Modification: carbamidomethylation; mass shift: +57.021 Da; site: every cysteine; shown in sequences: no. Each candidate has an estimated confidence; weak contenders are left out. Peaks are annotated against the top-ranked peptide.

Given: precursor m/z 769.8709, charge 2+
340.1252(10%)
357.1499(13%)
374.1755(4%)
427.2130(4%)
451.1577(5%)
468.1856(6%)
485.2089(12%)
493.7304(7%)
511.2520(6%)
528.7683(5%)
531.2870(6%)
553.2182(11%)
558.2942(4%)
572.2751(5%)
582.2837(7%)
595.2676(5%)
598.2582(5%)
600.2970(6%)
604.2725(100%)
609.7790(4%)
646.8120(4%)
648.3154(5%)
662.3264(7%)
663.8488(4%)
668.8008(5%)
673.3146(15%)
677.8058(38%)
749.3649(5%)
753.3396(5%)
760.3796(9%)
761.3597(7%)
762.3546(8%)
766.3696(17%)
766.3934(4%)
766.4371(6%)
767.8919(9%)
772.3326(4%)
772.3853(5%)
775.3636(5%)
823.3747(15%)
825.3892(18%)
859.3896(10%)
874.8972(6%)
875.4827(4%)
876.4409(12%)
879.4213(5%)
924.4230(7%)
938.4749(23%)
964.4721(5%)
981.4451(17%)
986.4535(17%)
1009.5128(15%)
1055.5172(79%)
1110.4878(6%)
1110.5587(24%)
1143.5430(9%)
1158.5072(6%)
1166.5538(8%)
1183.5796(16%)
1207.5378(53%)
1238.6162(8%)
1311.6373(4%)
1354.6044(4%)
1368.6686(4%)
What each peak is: 823.37 [y6] | 924.42 [y7 +T] | 981.45 [y8 +G] | 1110.49 [y9 +E] | 1207.54 [y10 +P] | 604.27 [y10²⁺] | 1354.60 [y11 +F] | 677.81 [y11²⁺] | 558.29 [b5] | 662.33 [y5-CH4SO] | 1143.54 [y10-CH4SO] | 572.28 [y10-CH4SO²⁺] | 595.27 [y10-H2O²⁺] | 668.80 [y11-H2O²⁺] | 761.36 [prec-NH3²⁺]
Best hit: ALFPEGTPM(+15.99)EFQR
Match confidence: firm
PTMs: oxidation on M9; Molecular formula: C69H103N17O21S; Theoretical neutral mass: 1537.7235 Da; Error: +2.4 ppm; Intensity explained: 37%; Bond coverage: 6 of 12; Observed mass: 1537.727 Da; Stretches of unproven order: A1-L2, P8-R13
Probable co-eluting peptide: NNQQPVWYFTDK (2+, m/z 770.37): 357.15 [b3] | 485.21 [b4] | 673.31 [y5] | 1055.52 [y8] | 1183.58 [y9] | 1311.64 [y10]

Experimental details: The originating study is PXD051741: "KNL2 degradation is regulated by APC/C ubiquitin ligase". Taxon: Arabidopsis thaliana. Conditions of this sample: extract: IgG bead affinity purification, in-gel tryptic digest. Digest: trypsin. Recorded on maXis.